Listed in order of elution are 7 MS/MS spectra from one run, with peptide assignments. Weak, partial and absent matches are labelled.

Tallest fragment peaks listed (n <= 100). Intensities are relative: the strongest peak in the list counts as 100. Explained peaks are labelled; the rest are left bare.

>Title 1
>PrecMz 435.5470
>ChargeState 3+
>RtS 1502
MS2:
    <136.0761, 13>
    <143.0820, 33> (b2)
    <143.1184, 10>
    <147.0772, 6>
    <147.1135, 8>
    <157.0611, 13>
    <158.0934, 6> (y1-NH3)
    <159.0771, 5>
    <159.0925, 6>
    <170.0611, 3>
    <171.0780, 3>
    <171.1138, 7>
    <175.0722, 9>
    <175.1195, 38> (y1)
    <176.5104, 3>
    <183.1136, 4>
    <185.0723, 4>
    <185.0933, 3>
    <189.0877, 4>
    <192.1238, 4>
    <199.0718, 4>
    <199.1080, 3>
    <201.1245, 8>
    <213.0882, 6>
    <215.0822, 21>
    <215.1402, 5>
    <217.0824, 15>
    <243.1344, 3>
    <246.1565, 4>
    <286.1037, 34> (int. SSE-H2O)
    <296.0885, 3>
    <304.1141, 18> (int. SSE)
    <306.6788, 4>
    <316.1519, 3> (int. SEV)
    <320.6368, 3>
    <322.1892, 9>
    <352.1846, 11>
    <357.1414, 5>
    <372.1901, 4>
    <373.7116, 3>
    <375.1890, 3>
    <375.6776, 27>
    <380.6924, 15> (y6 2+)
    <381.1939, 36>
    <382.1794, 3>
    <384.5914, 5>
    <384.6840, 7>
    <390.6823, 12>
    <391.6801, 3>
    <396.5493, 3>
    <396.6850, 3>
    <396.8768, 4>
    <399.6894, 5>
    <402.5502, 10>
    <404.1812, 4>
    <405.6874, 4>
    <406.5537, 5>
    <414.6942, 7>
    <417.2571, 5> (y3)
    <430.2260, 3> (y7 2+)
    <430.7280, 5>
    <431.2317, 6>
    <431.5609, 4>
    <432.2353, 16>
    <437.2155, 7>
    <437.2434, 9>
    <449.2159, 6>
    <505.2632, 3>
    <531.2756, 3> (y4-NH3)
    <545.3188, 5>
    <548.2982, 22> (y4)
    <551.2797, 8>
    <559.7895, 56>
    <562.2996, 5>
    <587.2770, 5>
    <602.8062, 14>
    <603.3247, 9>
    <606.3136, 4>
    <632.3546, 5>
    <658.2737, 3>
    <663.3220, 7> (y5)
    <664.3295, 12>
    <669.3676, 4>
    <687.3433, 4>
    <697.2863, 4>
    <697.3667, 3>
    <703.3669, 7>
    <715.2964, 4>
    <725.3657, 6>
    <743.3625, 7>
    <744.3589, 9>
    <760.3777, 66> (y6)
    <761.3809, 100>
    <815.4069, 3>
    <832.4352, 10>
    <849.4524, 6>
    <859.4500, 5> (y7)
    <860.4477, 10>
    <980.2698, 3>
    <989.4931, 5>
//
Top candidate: AASSEVPDMNKR (confidence 0.99)
Chemical formula: C52H89N17O20S
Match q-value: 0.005
From protein: Cytochrome b6-f complex iron-sulfur subunit, chloroplastic (petC, P49728)
Precursor neutral mass: 1303.619 Da
Peptide ends: one end was not made by the enzyme

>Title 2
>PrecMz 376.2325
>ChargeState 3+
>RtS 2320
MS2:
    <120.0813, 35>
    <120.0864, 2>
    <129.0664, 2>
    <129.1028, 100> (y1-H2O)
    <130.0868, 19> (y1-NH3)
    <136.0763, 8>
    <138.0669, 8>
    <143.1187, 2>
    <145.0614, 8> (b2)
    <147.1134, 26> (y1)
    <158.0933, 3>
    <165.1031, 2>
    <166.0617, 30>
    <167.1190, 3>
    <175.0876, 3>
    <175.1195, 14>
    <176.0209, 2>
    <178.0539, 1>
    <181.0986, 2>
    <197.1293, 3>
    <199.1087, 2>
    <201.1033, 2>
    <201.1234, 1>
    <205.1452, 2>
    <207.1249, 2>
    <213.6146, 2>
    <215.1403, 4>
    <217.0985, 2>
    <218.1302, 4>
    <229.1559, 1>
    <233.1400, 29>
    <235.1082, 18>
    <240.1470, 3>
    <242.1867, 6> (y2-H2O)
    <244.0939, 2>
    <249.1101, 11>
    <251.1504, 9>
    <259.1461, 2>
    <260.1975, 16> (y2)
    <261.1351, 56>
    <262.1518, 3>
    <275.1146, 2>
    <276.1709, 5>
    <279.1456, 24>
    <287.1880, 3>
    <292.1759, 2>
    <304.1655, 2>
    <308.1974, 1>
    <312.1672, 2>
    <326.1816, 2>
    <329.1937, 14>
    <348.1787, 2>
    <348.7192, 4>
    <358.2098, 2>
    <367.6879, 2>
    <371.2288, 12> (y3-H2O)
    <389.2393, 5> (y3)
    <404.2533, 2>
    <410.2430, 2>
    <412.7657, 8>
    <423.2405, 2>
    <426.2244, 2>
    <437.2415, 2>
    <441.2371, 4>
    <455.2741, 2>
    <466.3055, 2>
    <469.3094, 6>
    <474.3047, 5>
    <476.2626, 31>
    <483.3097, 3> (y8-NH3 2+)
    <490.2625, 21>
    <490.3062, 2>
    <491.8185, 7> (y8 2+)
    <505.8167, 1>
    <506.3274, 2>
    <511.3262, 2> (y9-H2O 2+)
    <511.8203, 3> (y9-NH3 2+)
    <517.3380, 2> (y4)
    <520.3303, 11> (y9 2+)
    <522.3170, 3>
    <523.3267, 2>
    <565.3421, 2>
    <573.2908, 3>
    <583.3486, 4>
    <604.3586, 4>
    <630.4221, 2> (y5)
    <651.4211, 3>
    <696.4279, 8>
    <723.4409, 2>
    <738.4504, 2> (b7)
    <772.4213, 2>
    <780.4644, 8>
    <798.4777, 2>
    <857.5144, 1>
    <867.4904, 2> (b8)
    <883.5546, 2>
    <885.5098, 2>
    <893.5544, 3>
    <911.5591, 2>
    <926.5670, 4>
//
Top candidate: SGE(-18.01)LKLKEIK (confidence 0.85)
Chemical formula: C51H91N13O15
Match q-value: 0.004
Precursor neutral mass: 1125.676 Da

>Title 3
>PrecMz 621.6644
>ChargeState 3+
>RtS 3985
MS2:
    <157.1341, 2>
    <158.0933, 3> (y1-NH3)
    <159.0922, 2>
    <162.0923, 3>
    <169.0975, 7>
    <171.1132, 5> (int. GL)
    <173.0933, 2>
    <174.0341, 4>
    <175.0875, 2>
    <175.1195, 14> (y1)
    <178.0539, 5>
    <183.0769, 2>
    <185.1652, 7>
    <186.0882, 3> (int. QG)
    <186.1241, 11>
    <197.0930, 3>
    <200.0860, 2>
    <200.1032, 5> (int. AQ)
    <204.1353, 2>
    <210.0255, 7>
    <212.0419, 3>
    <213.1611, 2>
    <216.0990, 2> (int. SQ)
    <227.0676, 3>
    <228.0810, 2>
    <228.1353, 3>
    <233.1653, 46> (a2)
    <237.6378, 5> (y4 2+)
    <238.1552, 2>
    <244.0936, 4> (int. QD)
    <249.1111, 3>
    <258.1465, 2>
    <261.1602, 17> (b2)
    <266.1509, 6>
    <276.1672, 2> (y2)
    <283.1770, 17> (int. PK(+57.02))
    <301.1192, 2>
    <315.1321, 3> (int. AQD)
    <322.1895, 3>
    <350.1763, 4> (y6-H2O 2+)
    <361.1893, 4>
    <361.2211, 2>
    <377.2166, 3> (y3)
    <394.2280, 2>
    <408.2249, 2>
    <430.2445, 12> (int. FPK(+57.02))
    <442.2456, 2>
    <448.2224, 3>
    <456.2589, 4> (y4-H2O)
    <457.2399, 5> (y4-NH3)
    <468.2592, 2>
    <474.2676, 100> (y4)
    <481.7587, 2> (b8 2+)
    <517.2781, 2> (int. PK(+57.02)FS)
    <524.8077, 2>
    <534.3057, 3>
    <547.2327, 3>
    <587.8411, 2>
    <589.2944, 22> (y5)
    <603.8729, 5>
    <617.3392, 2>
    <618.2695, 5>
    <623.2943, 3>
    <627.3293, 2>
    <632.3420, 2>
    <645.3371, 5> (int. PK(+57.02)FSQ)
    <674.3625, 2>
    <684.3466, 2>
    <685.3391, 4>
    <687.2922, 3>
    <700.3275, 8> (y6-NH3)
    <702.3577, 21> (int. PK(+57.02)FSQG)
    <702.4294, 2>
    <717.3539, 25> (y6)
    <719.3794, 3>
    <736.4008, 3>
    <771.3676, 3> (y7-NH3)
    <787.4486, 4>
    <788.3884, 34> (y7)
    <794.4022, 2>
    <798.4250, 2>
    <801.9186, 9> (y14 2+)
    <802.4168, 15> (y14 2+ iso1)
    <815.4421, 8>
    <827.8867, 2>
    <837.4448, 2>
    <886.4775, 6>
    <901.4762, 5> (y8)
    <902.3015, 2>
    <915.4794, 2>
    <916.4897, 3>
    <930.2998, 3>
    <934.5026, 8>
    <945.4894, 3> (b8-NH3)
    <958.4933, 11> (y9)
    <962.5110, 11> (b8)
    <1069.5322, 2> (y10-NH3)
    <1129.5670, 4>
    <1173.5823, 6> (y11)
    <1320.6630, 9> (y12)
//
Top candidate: LFPK(+57.02)FSQGLAQDPTTR (confidence 0.75)
Precursor neutral mass: 1861.971 Da

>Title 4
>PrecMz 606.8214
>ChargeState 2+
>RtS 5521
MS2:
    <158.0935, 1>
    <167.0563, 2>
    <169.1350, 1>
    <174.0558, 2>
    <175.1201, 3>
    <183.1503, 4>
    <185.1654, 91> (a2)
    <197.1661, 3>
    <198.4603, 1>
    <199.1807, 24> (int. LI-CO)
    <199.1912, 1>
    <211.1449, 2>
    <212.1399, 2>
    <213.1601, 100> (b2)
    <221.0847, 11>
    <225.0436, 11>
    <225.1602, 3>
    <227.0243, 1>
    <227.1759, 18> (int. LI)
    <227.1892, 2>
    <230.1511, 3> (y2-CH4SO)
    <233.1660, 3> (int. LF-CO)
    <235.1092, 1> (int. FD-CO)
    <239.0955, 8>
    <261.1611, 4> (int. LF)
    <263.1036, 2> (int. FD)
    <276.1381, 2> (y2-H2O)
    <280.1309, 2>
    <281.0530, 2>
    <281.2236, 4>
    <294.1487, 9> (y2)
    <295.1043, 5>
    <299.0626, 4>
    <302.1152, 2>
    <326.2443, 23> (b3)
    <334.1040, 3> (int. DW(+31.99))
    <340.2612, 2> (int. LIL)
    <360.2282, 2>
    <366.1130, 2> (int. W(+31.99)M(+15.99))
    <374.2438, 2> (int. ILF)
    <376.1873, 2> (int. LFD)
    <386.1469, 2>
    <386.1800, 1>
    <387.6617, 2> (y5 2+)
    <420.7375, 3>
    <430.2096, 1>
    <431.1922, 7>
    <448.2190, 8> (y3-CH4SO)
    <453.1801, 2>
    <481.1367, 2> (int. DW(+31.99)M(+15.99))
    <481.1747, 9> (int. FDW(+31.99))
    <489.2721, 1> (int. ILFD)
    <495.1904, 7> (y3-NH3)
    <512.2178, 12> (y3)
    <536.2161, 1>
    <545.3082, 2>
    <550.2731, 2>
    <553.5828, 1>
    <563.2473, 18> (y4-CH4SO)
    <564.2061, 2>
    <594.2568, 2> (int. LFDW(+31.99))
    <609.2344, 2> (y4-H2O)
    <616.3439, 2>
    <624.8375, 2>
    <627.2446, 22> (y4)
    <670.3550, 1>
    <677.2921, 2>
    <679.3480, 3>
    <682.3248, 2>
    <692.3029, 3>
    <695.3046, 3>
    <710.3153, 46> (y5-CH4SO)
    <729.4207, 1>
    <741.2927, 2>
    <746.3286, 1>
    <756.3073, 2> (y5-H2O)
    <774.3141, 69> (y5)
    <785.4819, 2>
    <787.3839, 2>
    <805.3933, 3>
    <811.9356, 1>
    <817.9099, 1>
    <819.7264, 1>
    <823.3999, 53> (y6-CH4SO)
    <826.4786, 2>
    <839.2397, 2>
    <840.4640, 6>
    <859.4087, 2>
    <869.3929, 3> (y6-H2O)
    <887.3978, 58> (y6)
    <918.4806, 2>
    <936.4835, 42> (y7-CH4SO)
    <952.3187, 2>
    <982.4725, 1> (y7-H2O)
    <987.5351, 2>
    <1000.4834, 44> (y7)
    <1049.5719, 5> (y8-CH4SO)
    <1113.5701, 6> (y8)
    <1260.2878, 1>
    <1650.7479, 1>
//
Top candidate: VLILFDW(+31.99)M(+15.99)K (confidence 0.90)
Chemical formula: C58H89N11O15S
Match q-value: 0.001
From protein: NADH:ubiquinone reductase (non-electrogenic) (CHLRE_05g232200v5, A0A2K3DS00)
Precursor neutral mass: 1211.628 Da

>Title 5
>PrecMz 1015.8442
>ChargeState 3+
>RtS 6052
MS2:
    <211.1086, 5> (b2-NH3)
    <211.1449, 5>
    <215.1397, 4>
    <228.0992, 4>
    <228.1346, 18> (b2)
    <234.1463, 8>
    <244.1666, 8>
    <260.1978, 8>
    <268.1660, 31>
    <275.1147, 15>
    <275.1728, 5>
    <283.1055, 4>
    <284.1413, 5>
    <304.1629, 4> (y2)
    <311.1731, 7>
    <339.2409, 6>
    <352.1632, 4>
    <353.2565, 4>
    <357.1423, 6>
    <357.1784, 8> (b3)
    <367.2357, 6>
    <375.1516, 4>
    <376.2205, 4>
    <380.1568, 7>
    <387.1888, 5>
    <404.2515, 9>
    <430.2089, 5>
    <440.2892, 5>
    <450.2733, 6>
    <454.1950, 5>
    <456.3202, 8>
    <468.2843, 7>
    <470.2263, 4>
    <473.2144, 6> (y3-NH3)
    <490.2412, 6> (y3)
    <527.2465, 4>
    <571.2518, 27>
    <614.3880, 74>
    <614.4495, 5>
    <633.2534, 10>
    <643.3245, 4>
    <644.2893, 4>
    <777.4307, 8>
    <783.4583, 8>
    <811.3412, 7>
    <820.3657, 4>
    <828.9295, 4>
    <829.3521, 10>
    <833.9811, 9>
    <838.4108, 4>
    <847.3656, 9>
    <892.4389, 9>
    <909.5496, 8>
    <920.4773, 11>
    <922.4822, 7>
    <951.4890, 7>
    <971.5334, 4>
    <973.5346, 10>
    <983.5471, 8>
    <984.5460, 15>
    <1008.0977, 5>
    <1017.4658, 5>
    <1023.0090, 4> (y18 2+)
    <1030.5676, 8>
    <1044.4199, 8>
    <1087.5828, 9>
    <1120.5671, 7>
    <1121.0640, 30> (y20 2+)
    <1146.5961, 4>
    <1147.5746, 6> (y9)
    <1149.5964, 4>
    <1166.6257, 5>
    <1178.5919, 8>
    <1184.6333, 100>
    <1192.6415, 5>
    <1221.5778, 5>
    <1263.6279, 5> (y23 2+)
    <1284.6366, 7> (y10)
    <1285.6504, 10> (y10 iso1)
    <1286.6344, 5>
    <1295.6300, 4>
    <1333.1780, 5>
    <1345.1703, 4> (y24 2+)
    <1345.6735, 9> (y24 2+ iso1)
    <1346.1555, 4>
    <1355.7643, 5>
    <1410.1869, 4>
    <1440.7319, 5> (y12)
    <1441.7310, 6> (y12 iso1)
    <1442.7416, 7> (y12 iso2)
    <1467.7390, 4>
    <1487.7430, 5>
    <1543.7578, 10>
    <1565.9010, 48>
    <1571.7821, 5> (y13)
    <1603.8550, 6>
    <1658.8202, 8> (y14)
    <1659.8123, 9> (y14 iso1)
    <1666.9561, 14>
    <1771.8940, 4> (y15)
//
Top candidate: NLEYDGLPVN(+0.98)SALSMGVHESQSLLWER (confidence 0.80); else NLEYDGLPVNSALSMGVHESQSLLWER picked at isotope +1 (confidence 0.10)
A deamidated peptide is hard to tell from a heavier isotope of the unmodified one.
From protein: Carboxypeptidase (CHLRE_17g734900v5, A0A2K3CRC1)
Precursor neutral mass: 3044.511 Da

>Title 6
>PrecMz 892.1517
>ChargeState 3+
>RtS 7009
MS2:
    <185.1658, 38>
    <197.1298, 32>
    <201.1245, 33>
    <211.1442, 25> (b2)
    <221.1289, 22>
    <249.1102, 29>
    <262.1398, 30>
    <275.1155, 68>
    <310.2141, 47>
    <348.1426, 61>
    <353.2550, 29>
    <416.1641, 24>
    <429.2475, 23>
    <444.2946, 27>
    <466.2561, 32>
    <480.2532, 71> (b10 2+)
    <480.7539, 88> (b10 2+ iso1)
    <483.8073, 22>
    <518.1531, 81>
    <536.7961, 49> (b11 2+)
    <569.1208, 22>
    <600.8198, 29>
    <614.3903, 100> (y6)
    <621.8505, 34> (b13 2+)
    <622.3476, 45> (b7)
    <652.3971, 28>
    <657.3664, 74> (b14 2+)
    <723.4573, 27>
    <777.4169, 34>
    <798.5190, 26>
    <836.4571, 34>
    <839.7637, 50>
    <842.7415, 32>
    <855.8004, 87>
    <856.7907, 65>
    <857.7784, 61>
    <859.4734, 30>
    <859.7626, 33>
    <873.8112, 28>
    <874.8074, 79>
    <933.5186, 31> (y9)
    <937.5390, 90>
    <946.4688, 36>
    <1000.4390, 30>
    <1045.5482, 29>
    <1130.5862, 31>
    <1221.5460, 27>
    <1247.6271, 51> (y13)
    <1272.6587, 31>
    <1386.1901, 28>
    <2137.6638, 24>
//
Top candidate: LPGPLGSAEHLIGAIAGDAGFDPLGLSK picked at isotope +1 (confidence 0.90)
Chemical formula: C121H193N31O37
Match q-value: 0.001
From protein: Chlorophyll a-b binding protein, chloroplastic (CHLRE_02g110750v5, A0A2K3E2Y8)
Precursor neutral mass: 2673.433 Da (M+1 peak)

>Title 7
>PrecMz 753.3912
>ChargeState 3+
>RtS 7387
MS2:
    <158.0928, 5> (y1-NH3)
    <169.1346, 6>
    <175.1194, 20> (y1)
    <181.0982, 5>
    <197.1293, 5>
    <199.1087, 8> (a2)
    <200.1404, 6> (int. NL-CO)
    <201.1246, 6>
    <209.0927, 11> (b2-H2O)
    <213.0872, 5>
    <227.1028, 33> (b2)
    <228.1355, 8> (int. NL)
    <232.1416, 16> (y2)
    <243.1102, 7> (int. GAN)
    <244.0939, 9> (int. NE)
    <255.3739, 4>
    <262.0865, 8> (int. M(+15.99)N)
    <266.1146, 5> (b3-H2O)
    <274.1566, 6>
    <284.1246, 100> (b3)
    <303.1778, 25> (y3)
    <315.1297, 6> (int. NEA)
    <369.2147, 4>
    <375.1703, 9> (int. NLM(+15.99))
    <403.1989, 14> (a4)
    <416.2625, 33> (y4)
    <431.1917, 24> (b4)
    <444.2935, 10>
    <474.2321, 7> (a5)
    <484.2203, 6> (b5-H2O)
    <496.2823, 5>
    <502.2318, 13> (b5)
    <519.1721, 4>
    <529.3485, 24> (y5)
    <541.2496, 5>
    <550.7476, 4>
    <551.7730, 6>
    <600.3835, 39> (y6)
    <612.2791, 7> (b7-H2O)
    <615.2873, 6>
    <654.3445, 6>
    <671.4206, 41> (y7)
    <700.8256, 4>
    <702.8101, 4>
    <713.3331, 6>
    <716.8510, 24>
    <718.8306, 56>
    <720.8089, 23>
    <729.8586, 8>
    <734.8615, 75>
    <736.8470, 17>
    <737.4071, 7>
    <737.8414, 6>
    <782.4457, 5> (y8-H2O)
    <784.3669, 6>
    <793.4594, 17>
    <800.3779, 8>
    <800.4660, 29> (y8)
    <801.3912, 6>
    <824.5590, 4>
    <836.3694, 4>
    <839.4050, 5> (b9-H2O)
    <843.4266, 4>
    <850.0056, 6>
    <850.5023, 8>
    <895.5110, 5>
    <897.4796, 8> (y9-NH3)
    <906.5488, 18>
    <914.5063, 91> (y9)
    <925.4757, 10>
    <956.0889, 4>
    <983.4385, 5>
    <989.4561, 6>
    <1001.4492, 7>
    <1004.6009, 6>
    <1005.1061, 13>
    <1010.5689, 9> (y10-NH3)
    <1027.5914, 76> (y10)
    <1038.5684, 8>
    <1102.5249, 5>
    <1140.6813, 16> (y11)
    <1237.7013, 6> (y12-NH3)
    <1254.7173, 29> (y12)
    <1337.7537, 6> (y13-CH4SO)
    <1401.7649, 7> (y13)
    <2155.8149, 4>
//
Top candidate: (+27.99)-TPGFAGANLM(+15.99)NLLNEAAILAGR (confidence 0.90)
Chemical formula: C98H160N28O31S
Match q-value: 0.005
From protein: AAA+ ATPase domain-containing protein (CHLRE_17g720050v5, A8J6C7)
Precursor neutral mass: 2257.152 Da

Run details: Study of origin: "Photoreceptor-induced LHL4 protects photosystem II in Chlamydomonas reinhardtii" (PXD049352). Sample from Chlamydomonas reinhardtii. Protein digestion was performed with trypsin. Tandem mass spectra were obtained on Orbitrap Exploris 480.